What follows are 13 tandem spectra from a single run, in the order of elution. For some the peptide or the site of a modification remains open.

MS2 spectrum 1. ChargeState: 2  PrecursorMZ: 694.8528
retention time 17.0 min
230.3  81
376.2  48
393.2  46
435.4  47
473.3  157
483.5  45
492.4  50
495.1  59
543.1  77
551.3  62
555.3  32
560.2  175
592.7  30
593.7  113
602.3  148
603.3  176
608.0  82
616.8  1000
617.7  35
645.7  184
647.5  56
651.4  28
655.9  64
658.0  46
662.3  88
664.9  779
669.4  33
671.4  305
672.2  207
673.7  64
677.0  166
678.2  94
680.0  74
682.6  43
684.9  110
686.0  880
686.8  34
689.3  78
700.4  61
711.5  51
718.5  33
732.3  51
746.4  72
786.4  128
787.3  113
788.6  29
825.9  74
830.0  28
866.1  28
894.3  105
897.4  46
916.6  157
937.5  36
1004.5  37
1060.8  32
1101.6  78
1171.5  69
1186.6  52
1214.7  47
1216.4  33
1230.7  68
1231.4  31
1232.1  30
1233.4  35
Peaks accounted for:
  473.3 y(4)
  602.3 y(5) +E
  689.3 y(6) +S
  897.4 y(8) +GE(na)
  393.2 b(1) +(tmt)-Y
  492.4 b(2) +V
  700.4 b(4) +GE(na)
  916.6 b(6) +SE
  1101.6 b(8) +AN
  1214.7 b(9) +I
  671.4 y(6)-H2O
  1186.6 a(9)
  686.0 prec-H2O++
ID: (tmt)-YVGESEANIR with a sodium ion in place of a proton (+21.982 Da) (unlocalised), probability 0.90

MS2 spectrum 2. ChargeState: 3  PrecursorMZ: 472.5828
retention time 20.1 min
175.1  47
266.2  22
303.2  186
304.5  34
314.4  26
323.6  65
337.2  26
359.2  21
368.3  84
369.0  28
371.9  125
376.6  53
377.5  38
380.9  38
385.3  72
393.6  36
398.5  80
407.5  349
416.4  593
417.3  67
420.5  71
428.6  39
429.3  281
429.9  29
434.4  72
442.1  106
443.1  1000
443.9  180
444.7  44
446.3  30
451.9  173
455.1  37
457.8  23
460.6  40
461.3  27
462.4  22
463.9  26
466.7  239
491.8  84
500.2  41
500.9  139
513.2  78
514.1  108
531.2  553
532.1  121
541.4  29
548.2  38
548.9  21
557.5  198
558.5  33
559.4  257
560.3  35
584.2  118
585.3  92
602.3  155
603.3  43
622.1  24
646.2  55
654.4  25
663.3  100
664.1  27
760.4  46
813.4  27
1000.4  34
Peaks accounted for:
  175.1 y(1) +R
  303.2 y(2) +Q
  416.4 y(3) +L
  531.2 y(4) +D
  602.3 y(5) +A
  337.2 y(6)++ +A
  429.3 y(8)++ +SN(-nh3)
  359.2 b(1) +(tmt)-E
  446.3 b(2) +S
  559.4 b(3) +L
  407.5 b(6)++ +SN(-nh3)A
  443.1 b(7)++ +A
  1000.4 b(8) +D
  500.9 b(8)++
  557.5 b(9)++ +L
  514.1 y(4)-NH3
  541.4 b(3)-H2O
  491.8 b(8)-H2O++
  466.7 prec-H2O+++
  417.3 y(3) iso1
  532.1 y(4) iso1
  560.3 b(3) iso1
  603.3 y(5) iso1
ID: (tmt)-ESLSN(-nh3)AADLQR, probability 0.70

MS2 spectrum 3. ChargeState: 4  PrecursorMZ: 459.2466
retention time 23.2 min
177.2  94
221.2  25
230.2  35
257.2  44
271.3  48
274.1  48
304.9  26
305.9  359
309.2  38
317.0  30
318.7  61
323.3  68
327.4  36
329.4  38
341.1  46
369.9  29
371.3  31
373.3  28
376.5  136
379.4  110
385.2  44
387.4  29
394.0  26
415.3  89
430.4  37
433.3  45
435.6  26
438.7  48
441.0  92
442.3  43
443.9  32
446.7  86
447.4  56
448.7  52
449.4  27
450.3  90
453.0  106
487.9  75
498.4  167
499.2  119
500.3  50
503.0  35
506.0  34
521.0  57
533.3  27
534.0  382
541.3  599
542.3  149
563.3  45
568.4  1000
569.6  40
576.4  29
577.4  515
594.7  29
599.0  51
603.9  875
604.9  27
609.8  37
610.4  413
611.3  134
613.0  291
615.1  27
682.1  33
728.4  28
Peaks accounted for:
  274.1 y(2) +VR
  373.3 y(3) +V
  430.4 y(4) +G
  610.4 y(6) +PT(-h2o)
  305.9 y(6)++
  442.3 b(2) +(tmt)-VI
  441.0 b(6)++
  498.4 b(7)++ +D
  534.0 b(8)++ +A
  577.4 b(9)++ +S
  613.0 b(10)++ +A
  568.4 b(9)-H2O++
  603.9 b(10)-H2O++
  376.5 b(5)++ or y(8)-NH3++
  611.3 y(6) iso1
ID: (tmt)-VIGHDEDASAPT(-h2o)GVVR, probability 0.85
Calculated monoisotopic mass: 1832.9584 Da
Precursor mass error: -0.6 ppm

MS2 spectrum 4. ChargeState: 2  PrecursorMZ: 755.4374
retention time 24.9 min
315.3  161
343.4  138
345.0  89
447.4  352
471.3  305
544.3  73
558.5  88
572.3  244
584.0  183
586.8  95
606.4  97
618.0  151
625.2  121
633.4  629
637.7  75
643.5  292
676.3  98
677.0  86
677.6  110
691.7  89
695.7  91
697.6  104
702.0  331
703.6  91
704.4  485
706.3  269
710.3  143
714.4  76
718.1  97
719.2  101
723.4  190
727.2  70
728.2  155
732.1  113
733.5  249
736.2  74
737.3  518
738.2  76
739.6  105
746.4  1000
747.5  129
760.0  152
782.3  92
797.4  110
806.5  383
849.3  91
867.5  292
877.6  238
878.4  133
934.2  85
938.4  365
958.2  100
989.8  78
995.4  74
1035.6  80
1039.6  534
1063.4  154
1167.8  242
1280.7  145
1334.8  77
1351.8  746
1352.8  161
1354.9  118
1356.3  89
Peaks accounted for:
  447.4 y(2) +K(tmt)A
  633.4 y(4) +GE
  704.4 y(5) +A
  867.5 y(6) +Y
  938.4 y(7) +A
  1039.6 y(8) +T
  1167.8 y(9) +Q
  343.4 b(1) +(tmt)-L
  471.3 b(2) +Q
  572.3 b(3) +T
  643.5 b(4) +A
  806.5 b(5) +Y
  877.6 b(6) +A
  558.5 y(3)-H2O
  315.3 a(1)
  544.3 a(3)
  1035.6 a(8)
  746.4 prec-H2O++
  878.4 b(6) iso1
ID: (tmt)-LQTAYAGEK(tmt)A, probability 0.99
Calculated monoisotopic mass: 1508.8604 Da
Precursor mass error: -0.1 ppm

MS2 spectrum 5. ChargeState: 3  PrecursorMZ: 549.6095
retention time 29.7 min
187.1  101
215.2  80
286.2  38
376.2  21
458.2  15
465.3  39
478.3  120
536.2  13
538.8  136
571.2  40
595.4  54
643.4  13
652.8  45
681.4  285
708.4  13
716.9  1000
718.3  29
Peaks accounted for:
  376.2 y(1) +K(tmt)
  536.2 y(2) +C(cam)
  465.3 y(5)++ +HQQ
  538.8 y(6)++ +F
  595.4 y(7)++ +I
  652.8 y(8)++ +D
  681.4 y(9)++ +G
  716.9 y(10)++ +A
  478.3 y(10)+++
  215.2 b(2) +DV
  458.2 b(5) +AGD
  571.2 b(6) +I
  718.3 b(7) +F
  187.1 a(2)
ID: DVAGDIFHQQC(cam)K(tmt), probability 0.99
Calculated monoisotopic mass: 1645.8085 Da
Precursor mass error: -1.1 ppm

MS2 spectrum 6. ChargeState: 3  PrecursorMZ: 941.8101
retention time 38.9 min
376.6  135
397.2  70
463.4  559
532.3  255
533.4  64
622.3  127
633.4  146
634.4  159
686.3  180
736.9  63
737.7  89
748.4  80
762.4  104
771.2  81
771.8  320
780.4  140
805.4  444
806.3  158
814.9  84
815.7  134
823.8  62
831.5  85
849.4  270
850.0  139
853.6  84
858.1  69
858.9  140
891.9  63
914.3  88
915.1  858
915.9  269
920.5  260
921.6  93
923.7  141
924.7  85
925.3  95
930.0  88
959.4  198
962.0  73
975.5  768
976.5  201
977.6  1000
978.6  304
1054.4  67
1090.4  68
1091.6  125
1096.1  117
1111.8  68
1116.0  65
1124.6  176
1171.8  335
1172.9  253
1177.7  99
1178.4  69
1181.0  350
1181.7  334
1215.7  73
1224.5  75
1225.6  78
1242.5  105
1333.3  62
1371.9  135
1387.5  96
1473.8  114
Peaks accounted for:
  463.4 y(2) +SK(tmt)
  633.4 y(4) +GI
  748.4 y(5) +D
  805.4 y(6) +G
  920.5 y(7) +N(deam)
  977.6 y(8) +G
  1177.7 y(10) +SI
  925.3 y(17)++
  532.3 b(3) +(tmt)-QSS
  975.5 b(7)
  1242.5 b(10) +PVA
  686.3 b(11)++ +E
  736.9 b(12)++ +T
  780.4 b(13)++ +S
  823.8 b(14)++ +S
  1096.1 b(20)++
  1124.6 b(21)++ +G
  1181.0 b(22)++ +I
  959.4 y(8)-H2O
  1225.6 b(10)-NH3
  814.9 b(14)-H2O++
  915.1 b(16)-H2O++
  1215.7 b(23)-H2O++
  1171.8 b(9) or b(22)-H2O++
  533.4 b(3) iso1
  806.3 y(6) iso1
  921.6 y(7) iso1
  976.5 b(7) iso1
  978.6 y(8) iso1
ID: (tmt)-QSSPSC(cam)VPVAETSSSIGN(deam)GDGISK(tmt), probability 0.98
Calculated monoisotopic mass: 2822.4010 Da
Precursor mass error: +2.7 ppm
Protein: Mitogen-activated protein kinase kinase kinase kinase 5 (Map4k5, Q8BPM2)

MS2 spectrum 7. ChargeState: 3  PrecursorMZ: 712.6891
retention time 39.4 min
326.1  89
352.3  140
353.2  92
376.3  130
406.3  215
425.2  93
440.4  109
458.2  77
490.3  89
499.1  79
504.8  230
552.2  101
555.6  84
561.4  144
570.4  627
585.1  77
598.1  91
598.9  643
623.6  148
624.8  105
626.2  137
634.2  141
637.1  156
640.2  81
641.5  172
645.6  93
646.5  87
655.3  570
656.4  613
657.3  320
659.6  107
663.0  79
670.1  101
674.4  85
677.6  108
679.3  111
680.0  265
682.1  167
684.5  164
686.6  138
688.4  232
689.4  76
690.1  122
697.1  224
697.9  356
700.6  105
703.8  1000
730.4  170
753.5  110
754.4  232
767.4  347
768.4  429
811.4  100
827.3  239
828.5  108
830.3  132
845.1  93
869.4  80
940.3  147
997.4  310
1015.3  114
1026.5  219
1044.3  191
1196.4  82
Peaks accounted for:
  730.4 y(8)
  827.3 y(9) +D(-h2o)
  940.3 y(10) +L
  997.4 y(11) +G
  499.1 y(11)++
  641.5 b(4)
  754.4 b(5) +L
  811.4 b(6) +G
  1026.5 b(8) +SQ
  570.4 b(9)++ +L
  598.9 b(10)++ +G
  655.3 b(11)++ +L
  703.8 b(12)++ +D(-h2o)
ID: (tmt)-QGPELGSQLGLD(-h2o)GGPGDGDR, probability 0.30; or (tmt)-QGPELGS(-h2o)QLGLDGGPGDGDR, probability 0.05
The peaks do not settle the modification site.

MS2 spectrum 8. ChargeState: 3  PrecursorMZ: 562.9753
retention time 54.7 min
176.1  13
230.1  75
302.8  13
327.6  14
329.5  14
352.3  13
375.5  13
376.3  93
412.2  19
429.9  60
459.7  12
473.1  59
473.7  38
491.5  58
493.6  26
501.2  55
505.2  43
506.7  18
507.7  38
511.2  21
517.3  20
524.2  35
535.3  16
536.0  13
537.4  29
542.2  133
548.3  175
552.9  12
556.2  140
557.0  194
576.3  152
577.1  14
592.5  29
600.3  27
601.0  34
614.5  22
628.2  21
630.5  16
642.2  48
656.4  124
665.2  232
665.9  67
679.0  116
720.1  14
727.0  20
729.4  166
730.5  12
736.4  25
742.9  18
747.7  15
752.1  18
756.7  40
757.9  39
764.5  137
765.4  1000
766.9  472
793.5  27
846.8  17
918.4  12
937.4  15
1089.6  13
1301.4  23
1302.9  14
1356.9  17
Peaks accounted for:
  376.3 y(1) +K(tmt)
  505.2 y(2) +E
  576.3 y(3) +A
  429.9 y(5)++ +ME(na)
  537.4 y(7)++ +QS
  679.0 y(10)++ +GLL
  501.2 b(3) +(tmt)-TGL
  614.5 b(4) +L
  556.2 b(8)++
  656.4 b(10)++ +AE
  557.0 prec-H2O+++
ID: (tmt)-TGLLQSMEAEK(tmt) + a sodium ion in place of a proton (+21.982 Da) (site open), probability 0.90
Protein: Calcium-binding and coiled-coil domain-containing protein 1 (Calcoco1, Q8CGU1)

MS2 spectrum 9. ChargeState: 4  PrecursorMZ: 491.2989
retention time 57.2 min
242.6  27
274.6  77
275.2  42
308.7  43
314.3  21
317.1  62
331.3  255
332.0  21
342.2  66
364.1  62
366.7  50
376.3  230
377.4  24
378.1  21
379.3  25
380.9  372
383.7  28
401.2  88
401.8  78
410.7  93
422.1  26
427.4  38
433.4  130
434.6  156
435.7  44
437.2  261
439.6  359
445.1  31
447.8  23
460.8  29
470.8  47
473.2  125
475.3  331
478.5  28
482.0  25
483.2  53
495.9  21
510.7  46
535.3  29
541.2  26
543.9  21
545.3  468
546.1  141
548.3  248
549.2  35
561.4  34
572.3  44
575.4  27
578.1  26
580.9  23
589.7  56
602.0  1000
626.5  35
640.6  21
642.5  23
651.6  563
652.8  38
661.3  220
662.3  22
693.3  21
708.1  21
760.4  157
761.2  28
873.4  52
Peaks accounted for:
  376.3 y(1) +K(tmt)
  433.4 y(2) +G
  410.7 y(5)++ +HHL
  439.6 y(6)++ +G
  495.9 y(7)++ +L
  545.3 y(8)++ +V
  602.0 y(9)++ +I
  651.6 y(10)++ +V
  434.6 y(10)+++
  401.2 b(2) +(tmt)-GN
  548.3 b(3) +M(ox)
  661.3 b(4) +I
  760.4 b(5) +V
  380.9 b(5)++
  873.4 b(6) +I
  437.2 b(6)++
  473.2 b(11)+++
  331.3 y(7)+++ or b(4)++
  377.4 y(1) iso1
  549.2 b(3) iso1
  662.3 b(4) iso1
ID: (tmt)-GNM(ox)IVIVLGHHLGK(tmt), probability 0.99
Calculated monoisotopic mass: 1961.1650 Da
Precursor mass error: +0.8 ppm

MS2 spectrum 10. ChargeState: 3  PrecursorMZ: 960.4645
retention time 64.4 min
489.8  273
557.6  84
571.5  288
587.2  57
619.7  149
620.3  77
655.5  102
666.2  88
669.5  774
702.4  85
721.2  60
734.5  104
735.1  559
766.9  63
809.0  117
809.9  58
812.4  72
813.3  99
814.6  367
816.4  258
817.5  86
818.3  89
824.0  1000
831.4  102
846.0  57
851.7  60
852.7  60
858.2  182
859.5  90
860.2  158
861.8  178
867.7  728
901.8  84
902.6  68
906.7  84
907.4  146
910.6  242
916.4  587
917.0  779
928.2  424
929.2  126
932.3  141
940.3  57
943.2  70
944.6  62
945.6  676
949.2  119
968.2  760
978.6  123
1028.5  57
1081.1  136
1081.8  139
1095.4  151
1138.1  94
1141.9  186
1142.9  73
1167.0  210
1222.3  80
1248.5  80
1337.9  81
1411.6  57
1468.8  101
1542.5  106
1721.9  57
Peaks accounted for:
  945.6 y(8)
  1248.5 y(11) +STD
  1411.6 y(12) +Y
  1542.5 y(13) +M
  978.6 b(4)
  489.8 b(4)++
  1141.9 b(5) +Y
  571.5 b(5)++
  1337.9 b(7) +PV
  669.5 b(7)++
  1468.8 b(8) +M
  735.1 b(8)++
  816.4 b(9)++ +Y
  860.2 b(10)++ +S
  910.6 b(11)++ +T
  968.2 b(12)++ +D
  1081.1 b(14)++ +PE
  1138.1 b(15)++ +N
  1167.0 b(16)++ +G
  824.0 b(17)+++ +H
  867.7 b(18)+++ +M
  916.4 b(19)+++ +F
  587.2 y(5)-H2O
  702.4 y(6)-NH3
  812.4 y(14)-H2O++
  831.4 y(7)-NH3 or b(3)-H2O
  1142.9 b(5) iso1
ID: (tmt)-YK(tmt)VEYPVMYSTDPENGHMFN, probability 0.99
Calculated monoisotopic mass: 2878.3712 Da
Precursor mass error: +0.2 ppm
Protein: Glutathione S-transferase 3, mitochondrial (Mgst3, Q9CPU4)

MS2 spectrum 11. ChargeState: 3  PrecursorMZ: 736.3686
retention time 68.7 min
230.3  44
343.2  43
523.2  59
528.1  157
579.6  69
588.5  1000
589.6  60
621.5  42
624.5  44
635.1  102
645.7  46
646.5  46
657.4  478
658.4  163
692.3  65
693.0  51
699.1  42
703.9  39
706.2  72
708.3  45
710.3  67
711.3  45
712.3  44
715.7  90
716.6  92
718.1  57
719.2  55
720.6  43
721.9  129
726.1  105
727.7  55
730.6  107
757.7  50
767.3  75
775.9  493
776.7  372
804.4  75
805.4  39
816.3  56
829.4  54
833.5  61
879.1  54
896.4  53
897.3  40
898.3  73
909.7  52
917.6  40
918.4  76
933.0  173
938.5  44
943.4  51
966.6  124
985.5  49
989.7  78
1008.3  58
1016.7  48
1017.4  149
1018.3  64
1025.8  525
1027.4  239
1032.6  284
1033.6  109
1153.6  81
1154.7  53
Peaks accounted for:
  938.5 y(8)
  1153.6 y(10) +SQ
  645.7 y(11)++ +D(na)
  775.9 y(13)++ +FL
  833.5 y(14)++ +D
  933.0 y(16)++ +AQ
  343.2 b(1) +(tmt)-L
  657.4 b(4) +AQD
  804.4 b(5) +F
  917.6 b(6) +L
  528.1 b(7)++ +D(na)
  635.1 b(9)++ +SQ
  692.3 b(10)++ +N
  966.6 b(15)++
  1017.4 b(16)++ +T
  730.6 prec-H2O+++
  658.4 b(4) iso1
  805.4 b(5) iso1
  1154.7 y(10) iso1
ID: (tmt)-LAQDFLDSQNLSAYNTR with a sodium ion in place of a proton (+21.982 Da) (unlocalised), probability 0.90

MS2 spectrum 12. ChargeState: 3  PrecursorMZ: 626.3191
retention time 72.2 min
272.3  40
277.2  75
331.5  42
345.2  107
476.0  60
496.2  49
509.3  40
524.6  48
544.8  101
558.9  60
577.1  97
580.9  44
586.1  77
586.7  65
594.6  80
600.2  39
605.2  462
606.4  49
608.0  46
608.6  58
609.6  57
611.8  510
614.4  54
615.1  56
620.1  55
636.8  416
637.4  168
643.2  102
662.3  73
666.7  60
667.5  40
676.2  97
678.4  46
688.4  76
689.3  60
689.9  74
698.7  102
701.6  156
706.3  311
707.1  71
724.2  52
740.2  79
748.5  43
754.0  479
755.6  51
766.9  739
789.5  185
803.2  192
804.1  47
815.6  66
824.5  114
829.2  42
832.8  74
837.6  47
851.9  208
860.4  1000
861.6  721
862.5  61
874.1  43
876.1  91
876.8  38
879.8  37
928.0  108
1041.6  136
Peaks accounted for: none
ID: none found

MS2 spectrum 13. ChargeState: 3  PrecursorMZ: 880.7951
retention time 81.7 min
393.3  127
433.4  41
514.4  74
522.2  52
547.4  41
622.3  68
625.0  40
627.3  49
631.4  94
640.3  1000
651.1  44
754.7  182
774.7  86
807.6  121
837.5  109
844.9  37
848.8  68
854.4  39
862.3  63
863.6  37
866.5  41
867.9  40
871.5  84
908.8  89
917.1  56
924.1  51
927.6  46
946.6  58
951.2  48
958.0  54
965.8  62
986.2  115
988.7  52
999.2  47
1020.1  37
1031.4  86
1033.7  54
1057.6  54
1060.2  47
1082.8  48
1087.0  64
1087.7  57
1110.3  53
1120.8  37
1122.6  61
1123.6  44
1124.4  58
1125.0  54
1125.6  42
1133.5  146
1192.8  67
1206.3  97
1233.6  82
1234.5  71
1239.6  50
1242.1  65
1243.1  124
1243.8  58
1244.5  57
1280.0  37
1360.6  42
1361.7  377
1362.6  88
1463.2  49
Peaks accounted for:
  393.3 y(3) +AFR
  1192.8 y(8)
  640.3 y(9)++ +S
  754.7 y(11)++ +LD
  514.4 b(4)
  774.7 b(6) +IF
  1133.5 b(9) +FD(-h2o)D
  1361.7 b(11) +LD
  1060.2 b(16)++
  1233.6 b(19)++ +EAF
  1362.6 b(11) iso1
ID: (tmt)-GIGGIFFD(-h2o)DLDSPSK(tmt)EEAFR, probability 0.45; or (tmt)-GIGGIFFDD(-h2o)LDSPSK(tmt)EEAFR, probability 0.45
The peaks do not settle the modification site.
Protein: Oxygen-dependent coproporphyrinogen-III oxidase, mitochondrial (Cpox, P36552)

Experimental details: The study's record names Homo sapiens and Mus musculus. Enzyme: trypsin. The peptide ions were fragmented by CID. Fragment masses are of low resolution, good to about 0.5 m/z.